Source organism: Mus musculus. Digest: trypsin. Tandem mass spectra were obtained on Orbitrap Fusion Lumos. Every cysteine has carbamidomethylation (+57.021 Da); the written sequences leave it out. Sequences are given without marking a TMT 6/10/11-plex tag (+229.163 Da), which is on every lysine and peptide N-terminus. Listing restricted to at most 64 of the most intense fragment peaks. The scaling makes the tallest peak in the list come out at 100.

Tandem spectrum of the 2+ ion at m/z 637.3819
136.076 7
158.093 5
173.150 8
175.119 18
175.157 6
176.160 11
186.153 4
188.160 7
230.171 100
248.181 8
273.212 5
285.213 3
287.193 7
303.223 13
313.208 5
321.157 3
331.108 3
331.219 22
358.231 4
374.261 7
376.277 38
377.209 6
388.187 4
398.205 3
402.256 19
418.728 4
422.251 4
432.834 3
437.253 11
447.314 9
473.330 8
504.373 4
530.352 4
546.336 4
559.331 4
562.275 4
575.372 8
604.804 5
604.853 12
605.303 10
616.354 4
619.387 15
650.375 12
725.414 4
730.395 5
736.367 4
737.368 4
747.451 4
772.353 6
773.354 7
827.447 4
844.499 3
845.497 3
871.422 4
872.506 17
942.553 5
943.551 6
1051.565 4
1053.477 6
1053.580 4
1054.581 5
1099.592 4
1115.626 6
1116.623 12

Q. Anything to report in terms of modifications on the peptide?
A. Modifications to report: none.

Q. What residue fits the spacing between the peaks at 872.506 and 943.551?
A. The difference is 71.045, which corresponds to alanine (A), residue mass 71.037.

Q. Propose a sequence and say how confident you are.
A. TAPAEGAAK - firm, 99%

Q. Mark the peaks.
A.
whole tag 230.17
y1 376.28
b1 331.22
b2 402.26
y7 872.51
a1 303.22
y2 447.31
y4 575.37
a2 374.26
y8 943.55
b7 827.45

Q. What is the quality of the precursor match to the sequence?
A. The error is +3.8 ppm, given a calculated m/z of 637.3794.